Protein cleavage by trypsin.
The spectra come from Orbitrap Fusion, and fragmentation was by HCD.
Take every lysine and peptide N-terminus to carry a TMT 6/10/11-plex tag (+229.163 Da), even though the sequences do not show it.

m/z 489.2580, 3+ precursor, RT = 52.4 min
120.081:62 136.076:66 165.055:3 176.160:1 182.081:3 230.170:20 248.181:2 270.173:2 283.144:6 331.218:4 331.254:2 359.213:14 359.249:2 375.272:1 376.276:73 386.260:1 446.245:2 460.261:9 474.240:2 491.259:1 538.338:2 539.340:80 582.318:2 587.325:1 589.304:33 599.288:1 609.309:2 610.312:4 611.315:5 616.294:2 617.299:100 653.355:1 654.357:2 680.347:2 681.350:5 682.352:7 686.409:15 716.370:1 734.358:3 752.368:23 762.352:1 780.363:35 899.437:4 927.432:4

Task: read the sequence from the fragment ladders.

A precursor at m/z 489.2580 with charge 3+ means a neutral mass of 1464.752 Da.

Starting from water plus a proton (19.018), the y series reads from the C-terminus:
y1 376.276: +357.258 = K(+229.16)
y2 539.340: +163.064 = Y
y3 686.409: +147.069 = F
Intact peptide (MH+) less the final y ion: 779.35 = a stretch that the mass alone does not identify

b series read N-terminus first; origin at a proton (1.007):
b1 359.213: +358.206 = E with the terminal +229.16
b3 617.299: +258.086 = perhaps E + E
b4 780.363: +163.064 = Y
b5 927.432: +147.069 = F
Taking water and the last b ion from MH+ leaves 520.32 = tentatively K(+229.16) + Y, order unknown

Result: E<gap 258.086>YFYK, incomplete where a mass is shown.

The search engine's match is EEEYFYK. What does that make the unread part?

The gap of 258.086 is EE, calculated 258.085.
Whole peptide: calculated 1464.754 Da, measured 1464.752.

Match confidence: 0.95
Fragment matches:
m/z 376.276: y1
m/z 539.340: y2
m/z 270.173: y2²⁺
m/z 686.409: y3
m/z 359.213: b1
m/z 617.299: b3
m/z 780.363: b4
m/z 927.432: b5
m/z 359.249: y1-NH3
m/z 599.288: b3-H2O
m/z 762.352: b4-H2O
m/z 331.218: a1
m/z 460.261: a2
m/z 589.304: a3
m/z 752.368: a4
m/z 899.437: a5
m/z 120.081: immonium F
m/z 136.076: immonium Y
m/z 230.170: tag ion